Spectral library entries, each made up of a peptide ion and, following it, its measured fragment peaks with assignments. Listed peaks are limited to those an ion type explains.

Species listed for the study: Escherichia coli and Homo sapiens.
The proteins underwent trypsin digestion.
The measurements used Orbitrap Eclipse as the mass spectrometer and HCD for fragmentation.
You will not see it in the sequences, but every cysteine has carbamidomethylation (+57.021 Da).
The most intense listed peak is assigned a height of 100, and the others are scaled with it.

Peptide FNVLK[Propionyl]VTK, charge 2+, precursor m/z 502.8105
84.081/22 (imm. K-NH3)
86.096/70 (imm. L/I)
120.081/100 (imm. F)
129.102/24 (y1-H2O)
147.113/16 (y1)
201.123/10 (int(VT))
245.092/11 (b2-NH3)
248.161/12 (y2)
262.119/46 (b2)
284.197/8 (int(K[Propionyl]V))
298.213/10 (int(LK[Propionyl]))
347.229/10 (y3)
397.281/15 (int(VLK[Propionyl]))
531.350/28 (y4)
644.434/33 (y5)
743.502/33 (y6)
857.544/18 (y7)
Estimated probability: 90%